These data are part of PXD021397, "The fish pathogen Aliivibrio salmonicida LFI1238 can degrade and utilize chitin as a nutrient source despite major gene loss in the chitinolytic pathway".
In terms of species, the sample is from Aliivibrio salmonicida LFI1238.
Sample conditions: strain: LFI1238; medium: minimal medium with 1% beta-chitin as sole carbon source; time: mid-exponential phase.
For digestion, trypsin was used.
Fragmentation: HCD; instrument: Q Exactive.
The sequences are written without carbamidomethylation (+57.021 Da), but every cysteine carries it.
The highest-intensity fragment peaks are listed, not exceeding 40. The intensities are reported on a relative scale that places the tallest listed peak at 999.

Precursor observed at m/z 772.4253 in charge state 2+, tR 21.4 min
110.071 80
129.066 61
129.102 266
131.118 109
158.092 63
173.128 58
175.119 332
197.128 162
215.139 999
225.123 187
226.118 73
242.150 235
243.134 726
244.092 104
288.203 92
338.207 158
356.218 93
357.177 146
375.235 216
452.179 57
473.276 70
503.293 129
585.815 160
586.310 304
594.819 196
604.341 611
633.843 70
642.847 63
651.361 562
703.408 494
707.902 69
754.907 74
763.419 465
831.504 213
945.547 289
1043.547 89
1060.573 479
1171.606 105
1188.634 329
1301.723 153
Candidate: EILQDNKVTQSLR
Est. probability: 0.99
Also possible: nothing close
PTMs: none; Molecular formula: C65H114N20O23; Theoretical neutral mass: 1542.8366 Da; Precursor mass error: -0.3 ppm; Intensity explained: 89%; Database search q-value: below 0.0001; From protein: Chaperone protein HtpG (htpG, B6EHJ9); Position in protein: 344-356; Residues whose order the peaks leave open: none
Annotation: 175.119: y1 +R | 288.203: y2 +L | 375.235: y3 +S | 503.293: y4 +Q | 604.341: y5 +T | 703.408: y6 +V | 831.504: y7 +K | 945.547: y8 +N | 473.276: y8^2 | 1060.573: y9 +D | 1188.634: y10 +Q | 594.819: y10^2 | 1301.723: y11 +L | 651.361: y11^2 | 707.902: y12^2 +I | 243.134: b2 +EI | 356.218: b3 +L | 158.092: y1-17 | 1043.547: y9-17 | 1171.606: y10-17 | 585.815: y10-18^2 | 586.310: y10-17^2 | 642.847: y11-17^2 | 225.123: b2-18 | 338.207: b3-18 | 215.139: a2 | 763.419: precursor-18^2 | 242.150: int(LQ) | 244.092: int(QD) | 357.177: int(LQD)